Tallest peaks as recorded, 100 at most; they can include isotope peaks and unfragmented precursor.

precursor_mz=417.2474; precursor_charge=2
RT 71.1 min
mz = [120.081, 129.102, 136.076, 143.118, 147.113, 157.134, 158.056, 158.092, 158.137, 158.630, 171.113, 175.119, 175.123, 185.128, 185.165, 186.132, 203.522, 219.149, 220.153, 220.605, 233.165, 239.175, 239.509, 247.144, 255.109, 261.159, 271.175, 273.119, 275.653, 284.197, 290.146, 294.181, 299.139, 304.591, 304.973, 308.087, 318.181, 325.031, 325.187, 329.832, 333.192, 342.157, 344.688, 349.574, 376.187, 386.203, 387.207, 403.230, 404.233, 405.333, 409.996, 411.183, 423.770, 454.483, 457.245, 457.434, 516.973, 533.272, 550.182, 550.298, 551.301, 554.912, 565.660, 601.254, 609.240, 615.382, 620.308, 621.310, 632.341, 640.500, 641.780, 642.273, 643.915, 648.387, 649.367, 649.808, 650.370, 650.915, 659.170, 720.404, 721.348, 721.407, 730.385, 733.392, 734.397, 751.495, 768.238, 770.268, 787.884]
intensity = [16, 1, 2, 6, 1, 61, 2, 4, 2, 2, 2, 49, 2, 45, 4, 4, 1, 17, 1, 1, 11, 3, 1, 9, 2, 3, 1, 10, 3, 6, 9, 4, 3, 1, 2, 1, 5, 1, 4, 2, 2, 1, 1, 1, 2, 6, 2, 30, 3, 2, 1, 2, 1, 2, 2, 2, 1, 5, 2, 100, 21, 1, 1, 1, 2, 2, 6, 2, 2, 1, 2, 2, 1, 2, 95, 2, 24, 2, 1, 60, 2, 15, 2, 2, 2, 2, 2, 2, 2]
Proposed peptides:
1) LAVFIDR: 99%
Mods: none
Formula: C39H64N10O10
Share of listed intensity explained: 86%
Protein match: Gbp1p (GBP1, Q39568)
Observed mass: 832.480 Da
Residues whose order the peaks leave open: none
Fragment assignments:
175.12  y1 +R
290.15  y2 +D
403.23  y3 +I
550.30  y4 +F
275.65  y4^2
649.37  y5 +V
325.19  y5^2
720.40  y6 +A
185.13  b2 +LA
284.20  b3 +V
158.09  y1-17
273.12  y2-17
386.20  y3-17
533.27  y4-17
632.34  y5-17
157.13  a2
143.12  internal-AV-28
171.11  internal-AV
219.15  internal-VF-28
233.17  internal-FI-28
247.14  internal-VF
261.16  internal-FI
318.18  internal-AVF
376.19  internal-FID
120.08  imm. F
158.14  a2 iso1
186.13  b2 iso1
220.15  internal-VF-28 iso1
387.21  y3-17 iso1
404.23  y3 iso1
551.30  y4 iso1
650.37  y5 iso1
721.41  y6 iso1

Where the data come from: Sample from Chlamydomonas reinhardtii. Digestion: trypsin. Measurements were performed with Orbitrap Fusion as the instrument.